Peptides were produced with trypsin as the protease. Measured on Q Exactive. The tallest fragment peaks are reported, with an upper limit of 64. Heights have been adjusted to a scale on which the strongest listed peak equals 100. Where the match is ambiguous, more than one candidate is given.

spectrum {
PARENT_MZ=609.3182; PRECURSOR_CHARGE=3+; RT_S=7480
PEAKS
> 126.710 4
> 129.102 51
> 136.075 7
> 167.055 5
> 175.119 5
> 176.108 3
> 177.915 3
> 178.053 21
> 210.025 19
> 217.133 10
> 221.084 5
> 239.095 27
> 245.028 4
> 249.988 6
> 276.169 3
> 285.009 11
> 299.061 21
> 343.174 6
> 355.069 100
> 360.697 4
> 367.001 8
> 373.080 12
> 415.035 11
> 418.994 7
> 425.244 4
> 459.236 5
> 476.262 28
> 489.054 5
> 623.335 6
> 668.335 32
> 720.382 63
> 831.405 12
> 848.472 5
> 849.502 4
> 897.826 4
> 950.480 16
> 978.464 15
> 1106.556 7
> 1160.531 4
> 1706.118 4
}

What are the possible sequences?
GERPLDYFKPFPGFR (almost certain)

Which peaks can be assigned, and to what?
{"y6": 720.382, "b6": 668.335, "y4": 476.262, "b8": 978.464, "b7": 831.405, "immonium Y": 136.075, "b9": 1106.556, "y5": 623.335, "b3": 343.174, "y1": 175.119, "y4-NH3": 459.236, "y7": 848.472, "y6(2+)": 360.697}

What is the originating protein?
Uncharacterized protein (C3747_136g108, A0A2V2W9E3, Trypanosoma cruzi), residues 485 to 499; it is shared, with other genes numbering 3.